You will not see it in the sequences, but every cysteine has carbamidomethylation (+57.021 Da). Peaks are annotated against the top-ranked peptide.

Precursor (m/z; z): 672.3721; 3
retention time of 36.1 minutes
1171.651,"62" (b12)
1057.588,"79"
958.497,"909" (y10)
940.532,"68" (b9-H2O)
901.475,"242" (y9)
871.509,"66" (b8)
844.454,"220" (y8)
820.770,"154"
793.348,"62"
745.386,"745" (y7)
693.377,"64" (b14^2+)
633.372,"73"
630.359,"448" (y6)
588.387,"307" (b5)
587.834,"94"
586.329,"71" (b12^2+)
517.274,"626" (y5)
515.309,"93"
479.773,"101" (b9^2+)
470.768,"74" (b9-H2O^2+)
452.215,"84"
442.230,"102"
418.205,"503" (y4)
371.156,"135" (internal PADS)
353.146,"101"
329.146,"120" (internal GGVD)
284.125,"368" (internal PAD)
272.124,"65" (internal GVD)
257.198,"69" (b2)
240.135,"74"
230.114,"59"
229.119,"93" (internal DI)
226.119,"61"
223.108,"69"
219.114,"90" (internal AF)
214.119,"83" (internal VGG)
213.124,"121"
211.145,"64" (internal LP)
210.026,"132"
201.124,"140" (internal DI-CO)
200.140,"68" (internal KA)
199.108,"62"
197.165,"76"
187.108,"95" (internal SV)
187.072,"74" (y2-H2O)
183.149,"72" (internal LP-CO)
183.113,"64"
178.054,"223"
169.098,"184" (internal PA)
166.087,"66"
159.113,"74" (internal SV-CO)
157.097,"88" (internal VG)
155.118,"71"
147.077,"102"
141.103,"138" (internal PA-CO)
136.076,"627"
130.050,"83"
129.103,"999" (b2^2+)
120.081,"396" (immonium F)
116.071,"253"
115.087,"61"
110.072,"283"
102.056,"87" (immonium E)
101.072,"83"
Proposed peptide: KKAFLPADSVGGVDIVGREG
ID confidence: 99%
PTMs: none
Formula: C89H147N25O28
Calculated mass: 2014.0847 Da
Error: +4.8 ppm
Intensity explained: 70%
Observed mass: 2014.094 Da
Stretches of unproven order: A3-L5, P6-D8, G17-G20

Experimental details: Source organism: Macrostomum lignano. The enzyme used for digestion was Lys-N. For these measurements the instrument was Q Exactive and fragmentation was done by HCD.